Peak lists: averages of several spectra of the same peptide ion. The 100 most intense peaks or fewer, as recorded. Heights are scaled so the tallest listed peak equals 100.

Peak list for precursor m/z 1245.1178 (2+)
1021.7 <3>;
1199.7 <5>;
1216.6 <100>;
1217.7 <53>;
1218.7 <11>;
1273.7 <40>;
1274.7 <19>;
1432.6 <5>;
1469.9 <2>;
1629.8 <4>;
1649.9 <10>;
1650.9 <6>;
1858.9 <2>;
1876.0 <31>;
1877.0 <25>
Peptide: [+304.2054]-LPVPEGC[+57.0215]TDPVAENFDPTAR
ID confidence: 90%
Chemical formula: C101[13C]7H169N28[15N]O36S
Monoisotopic mass: 2488.2211 Da
Bond coverage: 5 of 19
Protein match: Ribulose bisphosphate carboxylase/oxygenase activase, chloroplastic (RCA, P10896)
Protein positions: 445-464
Organism: Arabidopsis thaliana
Order not shown by the fragments: L1-V3, P4-E5, G6-C7, T8-D9, P10-V11, A12-R20
Annotated peaks: y11 1216.6, y13 1432.6, y15 1649.9, y17 1876.0, b9 1273.7, b11 1469.9, y11-NH3 1199.7, y17-NH3 1858.9, y11 isotope 1217.7, b9 isotope 1274.7, y15 isotope 1650.9, y17 isotope 1877.0

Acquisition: The sample was obtained from Arabidopsis thaliana. Precursor fragmentation: CID. Fragment tolerance: 0.5 m/z.